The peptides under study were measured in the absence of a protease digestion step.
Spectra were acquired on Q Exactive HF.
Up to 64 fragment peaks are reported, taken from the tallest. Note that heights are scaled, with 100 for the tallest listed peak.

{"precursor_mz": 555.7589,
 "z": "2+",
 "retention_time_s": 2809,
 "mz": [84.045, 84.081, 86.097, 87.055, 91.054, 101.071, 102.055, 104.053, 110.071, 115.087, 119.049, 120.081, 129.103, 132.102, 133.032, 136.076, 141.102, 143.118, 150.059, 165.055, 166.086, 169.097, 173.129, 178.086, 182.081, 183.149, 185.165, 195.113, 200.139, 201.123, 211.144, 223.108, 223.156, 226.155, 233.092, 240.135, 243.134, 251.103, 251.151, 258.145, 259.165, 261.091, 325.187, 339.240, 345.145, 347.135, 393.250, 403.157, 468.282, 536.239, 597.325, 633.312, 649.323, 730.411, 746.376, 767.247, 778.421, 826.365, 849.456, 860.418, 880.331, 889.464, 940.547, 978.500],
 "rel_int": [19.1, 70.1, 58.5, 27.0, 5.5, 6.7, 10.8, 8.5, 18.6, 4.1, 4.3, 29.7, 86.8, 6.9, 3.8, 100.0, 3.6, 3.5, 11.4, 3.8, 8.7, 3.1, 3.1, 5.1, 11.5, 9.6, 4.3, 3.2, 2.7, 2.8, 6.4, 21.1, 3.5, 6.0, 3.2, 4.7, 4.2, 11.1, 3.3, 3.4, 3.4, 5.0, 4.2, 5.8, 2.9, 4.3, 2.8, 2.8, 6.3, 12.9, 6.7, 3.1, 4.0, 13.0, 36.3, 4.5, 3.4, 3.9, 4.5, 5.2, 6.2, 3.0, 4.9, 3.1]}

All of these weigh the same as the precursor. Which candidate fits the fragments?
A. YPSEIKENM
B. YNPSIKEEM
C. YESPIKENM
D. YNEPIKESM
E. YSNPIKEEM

E fits best. The number of matched b and y ions is 1 for A, 3 for B, 1 for C, 1 for D and 6 for E.

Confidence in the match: 0.99
Peak annotations: 84.05 immonium E-H2O | 84.08 immonium K-NH3 | 86.10 immonium L/I | 87.06 immonium N | 102.06 immonium E | 104.05 immonium M | 136.08 immonium Y | 150.06 y1+ | 223.11 a2+ | 233.09 b2-H2O+ | 251.10 b2+ | 261.09 y2-H2O+ | 325.19 int. NPI | 339.24 int. PIK | 347.14 b3-H2O+ | 468.28 int. PIKE | 536.24 y4+ | 597.33 int. PIKEE | 649.32 y5+ | 746.38 y6+ | 860.42 y7+